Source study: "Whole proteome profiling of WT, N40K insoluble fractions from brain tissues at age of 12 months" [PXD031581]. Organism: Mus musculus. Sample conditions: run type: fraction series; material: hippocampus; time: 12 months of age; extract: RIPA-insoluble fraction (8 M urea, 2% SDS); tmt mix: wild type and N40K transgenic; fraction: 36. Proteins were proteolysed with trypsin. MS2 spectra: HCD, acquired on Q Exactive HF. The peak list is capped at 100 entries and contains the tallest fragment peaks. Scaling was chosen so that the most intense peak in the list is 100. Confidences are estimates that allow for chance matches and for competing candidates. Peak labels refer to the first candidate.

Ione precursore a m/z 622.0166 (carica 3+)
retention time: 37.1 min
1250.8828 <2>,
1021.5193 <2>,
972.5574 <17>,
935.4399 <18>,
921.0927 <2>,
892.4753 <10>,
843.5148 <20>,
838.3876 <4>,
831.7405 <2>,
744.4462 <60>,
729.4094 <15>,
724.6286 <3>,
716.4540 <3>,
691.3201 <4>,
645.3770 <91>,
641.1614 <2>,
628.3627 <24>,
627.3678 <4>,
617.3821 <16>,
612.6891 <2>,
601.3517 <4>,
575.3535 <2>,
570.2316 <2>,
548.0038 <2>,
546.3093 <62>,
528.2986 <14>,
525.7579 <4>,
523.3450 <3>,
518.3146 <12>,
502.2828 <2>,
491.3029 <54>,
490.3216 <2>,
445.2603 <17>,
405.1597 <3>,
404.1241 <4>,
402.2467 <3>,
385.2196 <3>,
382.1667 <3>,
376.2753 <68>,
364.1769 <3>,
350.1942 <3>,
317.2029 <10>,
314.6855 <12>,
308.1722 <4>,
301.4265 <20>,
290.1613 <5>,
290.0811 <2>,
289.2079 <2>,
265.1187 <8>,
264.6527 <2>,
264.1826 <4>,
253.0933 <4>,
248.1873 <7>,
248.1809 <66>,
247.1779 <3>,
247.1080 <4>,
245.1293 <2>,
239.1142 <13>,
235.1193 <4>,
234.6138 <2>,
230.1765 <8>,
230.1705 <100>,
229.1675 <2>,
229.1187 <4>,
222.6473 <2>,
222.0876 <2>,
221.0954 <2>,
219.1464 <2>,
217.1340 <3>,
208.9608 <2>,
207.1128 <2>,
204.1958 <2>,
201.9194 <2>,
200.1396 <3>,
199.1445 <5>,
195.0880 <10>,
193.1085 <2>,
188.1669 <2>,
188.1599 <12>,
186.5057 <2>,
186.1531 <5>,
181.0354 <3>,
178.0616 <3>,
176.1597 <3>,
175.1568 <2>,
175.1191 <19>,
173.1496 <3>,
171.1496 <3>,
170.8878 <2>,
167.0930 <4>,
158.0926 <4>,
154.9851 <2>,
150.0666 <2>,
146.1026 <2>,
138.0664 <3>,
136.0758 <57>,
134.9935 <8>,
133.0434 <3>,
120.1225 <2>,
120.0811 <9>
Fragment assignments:
376.2753 y1 +K[TMT6plex]
491.3029 y2 +D
628.3627 y3 +H
314.6855 y3^2+
729.4094 y4 +T
892.4753 y5 +Y
1021.5193 y6 +E
317.2029 b1 +[TMT6plex]-S
445.2603 b2 +Q
546.3093 b3 +T
645.3770 b4 +V
744.4462 b5 +V
843.5148 b6 +V
972.5574 b7 +E
528.2986 b3-18
627.3678 b4-18
289.2079 a1
518.3146 a3
617.3821 a4
716.4540 a5
171.1496 int(VV-28)
199.1445 int(VV)
229.1187 int(VE)
239.1142 int(TH)
247.1080 int(YT-18)
253.0933 int(HD)
265.1187 int(YT)
136.0758 Y immonium
230.1705 tag ion
Interpretation: [TMT6plex]-SQTVVVEYTHDK[TMT6plex] [high]
PTMs: a TMT 6/10/11-plex tag on the N-terminus and a TMT 6/10/11-plex tag on K12 | Formula: C77[13C]8H136N18[15N]2O26 | Monoisotopic mass: 1863.0144 Da | Precursor mass error: +7.3 ppm | Cleavages seen: 11 of 11 | Neutral mass: 1863.028 Da